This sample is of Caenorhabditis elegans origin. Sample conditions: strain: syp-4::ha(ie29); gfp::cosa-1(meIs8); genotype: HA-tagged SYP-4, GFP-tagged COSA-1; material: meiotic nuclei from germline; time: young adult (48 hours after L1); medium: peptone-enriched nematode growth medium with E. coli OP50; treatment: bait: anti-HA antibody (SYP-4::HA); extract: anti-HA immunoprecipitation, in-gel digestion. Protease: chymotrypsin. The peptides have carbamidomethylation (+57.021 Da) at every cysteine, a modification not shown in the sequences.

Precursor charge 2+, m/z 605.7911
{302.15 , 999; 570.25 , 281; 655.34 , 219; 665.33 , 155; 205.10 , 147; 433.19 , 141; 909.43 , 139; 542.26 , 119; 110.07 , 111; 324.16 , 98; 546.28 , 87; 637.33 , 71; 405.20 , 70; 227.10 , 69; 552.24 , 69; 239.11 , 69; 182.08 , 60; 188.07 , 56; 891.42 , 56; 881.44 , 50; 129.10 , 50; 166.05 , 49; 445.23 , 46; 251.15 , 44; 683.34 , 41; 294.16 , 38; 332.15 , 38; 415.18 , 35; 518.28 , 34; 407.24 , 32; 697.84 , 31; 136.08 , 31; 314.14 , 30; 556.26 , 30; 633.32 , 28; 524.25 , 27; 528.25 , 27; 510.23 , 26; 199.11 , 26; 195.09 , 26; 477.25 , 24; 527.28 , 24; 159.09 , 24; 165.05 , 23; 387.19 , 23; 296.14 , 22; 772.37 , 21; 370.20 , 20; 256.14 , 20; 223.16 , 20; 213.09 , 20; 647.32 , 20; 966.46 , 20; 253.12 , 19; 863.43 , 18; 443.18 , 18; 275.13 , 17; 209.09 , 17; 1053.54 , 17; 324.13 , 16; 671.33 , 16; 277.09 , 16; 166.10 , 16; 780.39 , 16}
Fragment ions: 205.10 = y1, 302.15 = y2, 528.25 = y4, 239.11 = b2, 296.14 = b3, 433.19 = b4, 570.25 = b5, 683.34 = b6, 780.39 = b7, 909.43 = b8, 510.23 = y4-18, 415.18 = b4-18, 552.24 = b5-18, 665.33 = b6-18, 891.42 = b8-18, 405.20 = a4, 542.26 = a5, 655.34 = a6, 881.44 = a8, 195.09 = int GH, 199.11 = int PE-28, 209.09 = int PE-18, 223.16 = int HL-28, 227.10 = int PE, 251.15 = int HL, 275.13 = int HH, 324.16 = int PEP, 332.15 = int GHH, 445.23 = int GHHL, 477.25 = int HLPE, 110.07 = imm(H), 159.09 = imm(W)
Candidates, best first: {"HTGHHLPEPW": "99%"}
Formula: C56H75N17O14
Calculated mass: 1209.5679 Da
Error: -0.2 ppm
Intensity explained: 77%
Bonds covered: 8 of 9
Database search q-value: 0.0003
From protein: NADH dehydrogenase [ubiquinone] 1 alpha subcomplex subunit 10, mitochondrial (nuo-4, Q21233)
Residues: 391-400
Observed mass: 1209.568 Da
Order not fixed by the main ion series: H1-T2